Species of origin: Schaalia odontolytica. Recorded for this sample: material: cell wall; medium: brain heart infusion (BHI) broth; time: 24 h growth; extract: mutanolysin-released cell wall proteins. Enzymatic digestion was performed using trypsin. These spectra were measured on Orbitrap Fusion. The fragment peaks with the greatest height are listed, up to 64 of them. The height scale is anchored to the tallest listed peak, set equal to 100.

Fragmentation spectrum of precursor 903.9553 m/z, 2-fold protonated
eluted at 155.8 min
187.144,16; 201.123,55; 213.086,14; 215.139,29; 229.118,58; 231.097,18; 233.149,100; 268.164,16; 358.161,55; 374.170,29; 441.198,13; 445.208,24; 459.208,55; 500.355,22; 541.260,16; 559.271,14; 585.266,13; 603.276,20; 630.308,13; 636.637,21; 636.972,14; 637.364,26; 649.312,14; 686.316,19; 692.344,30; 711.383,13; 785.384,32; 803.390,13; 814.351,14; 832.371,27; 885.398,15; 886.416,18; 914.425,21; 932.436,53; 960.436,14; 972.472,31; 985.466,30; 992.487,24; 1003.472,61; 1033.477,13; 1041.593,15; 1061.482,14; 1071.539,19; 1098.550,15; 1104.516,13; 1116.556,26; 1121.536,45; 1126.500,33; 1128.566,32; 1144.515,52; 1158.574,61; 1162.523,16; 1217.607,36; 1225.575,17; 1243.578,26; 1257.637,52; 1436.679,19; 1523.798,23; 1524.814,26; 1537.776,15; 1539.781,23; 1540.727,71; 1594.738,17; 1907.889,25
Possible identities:
1) DLETPFEAGTTVEAITL - 99%
Modifications: none
Molecular formula: C80H127N17O30
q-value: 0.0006
Species: Schaalia odontolytica
Order not fixed by the main ion series: D1-L2, P5-E7, A8-G9, V12-I15, T16-L17
Peak assignments: 201.123 a2 | 215.139 y2-H2O | 229.118 b2 | 233.149 y2 | 358.161 b3 | 374.170 int PFE | 441.198 b4-H2O | 445.208 int PFEA | 459.208 b4 | 603.276 int PFEAGT | 832.371 b7 | 885.398 b8-H2O | 932.436 a9 | 960.436 b9 | 1033.477 a10 | 1061.482 b10 | 1144.515 b11-H2O | 1162.523 b11 | 1243.578 b12-H2O